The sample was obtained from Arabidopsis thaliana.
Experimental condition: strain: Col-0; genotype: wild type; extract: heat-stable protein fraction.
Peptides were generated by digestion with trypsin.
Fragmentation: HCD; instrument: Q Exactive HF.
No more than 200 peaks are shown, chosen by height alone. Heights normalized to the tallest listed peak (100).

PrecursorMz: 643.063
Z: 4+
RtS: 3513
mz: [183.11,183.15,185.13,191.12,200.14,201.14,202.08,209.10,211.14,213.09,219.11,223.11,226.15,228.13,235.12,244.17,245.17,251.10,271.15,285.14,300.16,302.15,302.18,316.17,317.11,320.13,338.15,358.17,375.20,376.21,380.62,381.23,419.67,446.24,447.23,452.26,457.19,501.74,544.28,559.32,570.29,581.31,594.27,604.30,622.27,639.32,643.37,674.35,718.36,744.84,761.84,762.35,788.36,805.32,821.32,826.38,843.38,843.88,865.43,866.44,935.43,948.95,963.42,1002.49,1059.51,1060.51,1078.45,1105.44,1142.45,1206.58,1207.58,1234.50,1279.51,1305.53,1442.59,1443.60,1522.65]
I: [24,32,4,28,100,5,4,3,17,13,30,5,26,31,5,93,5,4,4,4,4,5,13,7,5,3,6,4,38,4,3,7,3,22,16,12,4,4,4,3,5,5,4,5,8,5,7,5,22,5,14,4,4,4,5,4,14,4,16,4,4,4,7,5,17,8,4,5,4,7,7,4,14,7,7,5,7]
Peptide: NLFAIDPIYSNDFGHFHEAHPK
Certainty: 0.99
Bond coverage: 16 of 21
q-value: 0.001
Peptide ends: one end was not made by the enzyme
Order taken from the database: N1-L2, P7-I8, S10-D12, P21-K22
Ion assignments:
200.14	a2
244.17	y2
375.20	b3
183.15	internal PI-CO
228.13	b2
219.11	internal FA
191.12	y3(2+)
226.15	y2-H2O
446.24	b4
718.36	y6
1059.51	y9
211.14	internal PI
865.43	y7
447.23	internal FAID
843.38	y14(2+)
761.84	y13(2+)
213.09	internal DP
452.26	y4
1060.51	y9+i
381.23	y3
1206.58	y10
1207.58	y10+i
338.15	internal HEA
674.35	b6
201.14	a2+i
245.17	y2+i
317.11	internal SND
581.31	y5
235.12	internal HP
223.11	internal YS-CO
1002.49	y8
762.35	y13(2+)+i
285.14	internal HF
185.13	internal AI
251.10	internal YS
358.17	b3-NH3
843.88	y14(2+)+i
376.21	b3+i
202.08	internal SN
300.16	internal AID
866.44	y7+i
559.32	b5
209.10	internal AH